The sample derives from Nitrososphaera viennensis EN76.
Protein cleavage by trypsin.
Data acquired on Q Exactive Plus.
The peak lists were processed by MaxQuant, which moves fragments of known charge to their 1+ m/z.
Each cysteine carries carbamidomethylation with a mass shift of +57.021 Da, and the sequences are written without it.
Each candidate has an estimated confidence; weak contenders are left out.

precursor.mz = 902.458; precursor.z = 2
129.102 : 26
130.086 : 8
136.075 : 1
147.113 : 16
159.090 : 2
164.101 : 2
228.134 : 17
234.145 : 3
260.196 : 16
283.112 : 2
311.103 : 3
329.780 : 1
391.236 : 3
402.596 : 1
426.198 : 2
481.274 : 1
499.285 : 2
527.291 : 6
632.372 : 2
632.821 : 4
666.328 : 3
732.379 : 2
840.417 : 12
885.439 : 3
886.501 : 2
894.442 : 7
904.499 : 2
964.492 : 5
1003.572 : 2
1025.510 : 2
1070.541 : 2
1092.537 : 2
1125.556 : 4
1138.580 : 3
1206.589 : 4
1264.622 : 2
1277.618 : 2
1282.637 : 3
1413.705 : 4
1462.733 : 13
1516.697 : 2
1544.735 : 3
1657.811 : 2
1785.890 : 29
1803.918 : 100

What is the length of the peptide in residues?
Length: 16 residues.

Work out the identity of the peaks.
ion	m/z
y1	147.113
y2	260.196
y3	391.236
y6	666.328
y9	964.492
y12	1277.618
b4	527.291
b7	840.417
b9	1025.510
b10	1138.580
b12	1282.637
b15	1657.811
y1-H2O	129.102
y1-NH3	130.086
b12-H2O	1264.622
b12-H2O 2+	632.821

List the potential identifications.
QRLEPTDANLGSMMLK (confidence 99%)

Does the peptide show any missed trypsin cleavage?
No cut occurred after R2, so the count is 1.